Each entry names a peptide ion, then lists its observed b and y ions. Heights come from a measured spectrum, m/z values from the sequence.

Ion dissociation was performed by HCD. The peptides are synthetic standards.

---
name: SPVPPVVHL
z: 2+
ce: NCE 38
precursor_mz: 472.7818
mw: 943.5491
peaks:
  132.102: 179  # y1
  185.092: 999  # b2
  269.161: 865  # y2
  282.679: 70  # y5++
  284.160: 134  # b3
  331.205: 249  # y6++
  368.229: 289  # y3
  381.213: 22  # b4
  467.298: 61  # y4
  564.350: 454  # y5
  577.334: 9  # b6
  661.403: 976  # y6
  676.403: 8  # b7
  760.472: 29  # y7

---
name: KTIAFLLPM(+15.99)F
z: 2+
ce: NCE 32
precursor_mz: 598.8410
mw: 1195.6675
peaks:
  166.086: 66  # y1
  230.150: 21  # b2
  313.122: 187  # y2
  337.715: 8  # b6++
  343.234: 37  # b3
  394.257: 18  # b7++
  410.174: 999  # y3
  414.271: 41  # b4
  442.784: 12  # b8++
  523.258: 69  # y4
  561.340: 91  # b5
  674.424: 254  # b6
  787.508: 507  # b7
  884.560: 19  # b8
  1031.596: 25  # b9

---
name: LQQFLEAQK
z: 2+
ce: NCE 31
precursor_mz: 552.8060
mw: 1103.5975
peaks:
  147.113: 386  # y1
  242.150: 830  # b2
  275.171: 116  # y2
  346.208: 278  # y3
  370.208: 144  # b3
  475.251: 317  # y4
  496.264: 113  # y8++
  517.277: 77  # b4
  588.335: 231  # y5
  735.404: 516  # y6
  863.462: 999  # y7
  991.521: 100  # y8

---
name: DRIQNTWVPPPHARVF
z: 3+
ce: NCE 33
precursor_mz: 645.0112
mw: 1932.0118
peaks:
  166.086: 245  # y1
  272.135: 28  # b2
  314.164: 29  # b5++
  315.180: 162  # y5++
  363.706: 299  # y6++
  364.688: 149  # b6++
  385.219: 27  # b3
  412.232: 772  # y7++
  421.256: 17  # y3
  457.728: 45  # b7++
  460.759: 632  # y8++
  492.293: 88  # y4
  507.262: 16  # b8++
  513.278: 85  # b4
  627.321: 143  # b5
  629.352: 72  # y5
  726.405: 474  # y6
  728.369: 494  # b6
  823.457: 437  # y7
  884.474: 133  # b15++
  914.448: 400  # b7
  920.510: 999  # y8
  1013.516: 332  # b8
  1019.578: 40  # y9

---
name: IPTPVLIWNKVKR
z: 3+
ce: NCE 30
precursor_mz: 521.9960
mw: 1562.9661
peaks:
  175.119: 120  # y1
  211.144: 77  # b2
  303.214: 16  # y2
  312.192: 31  # b3
  322.714: 9  # y5++
  402.282: 41  # y3
  415.753: 29  # y6++
  508.313: 18  # b5
  528.837: 129  # y8++
  578.372: 77  # y9++
  621.397: 25  # b6
  626.898: 999  # y10++
  644.420: 37  # y5
  677.422: 275  # y11++
  725.948: 296  # y12++
  830.500: 100  # y6
  1056.668: 37  # y8
  1252.789: 24  # y10

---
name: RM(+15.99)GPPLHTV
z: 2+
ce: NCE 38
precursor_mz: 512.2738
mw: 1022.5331
peaks:
  110.071: 999  # immonium H
  118.086: 13  # y1
  219.134: 106  # y2
  229.613: 45  # b4++
  278.139: 45  # b5++
  304.144: 9  # b2
  334.681: 6  # b6++
  356.193: 65  # y3
  361.165: 65  # b3
  403.211: 93  # b7++
  453.734: 65  # b8++
  458.218: 35  # b4
  555.271: 10  # b5
  566.330: 9  # y5
  663.382: 13  # y6
  668.355: 643  # b6
  720.404: 5  # y7
  805.414: 14  # b7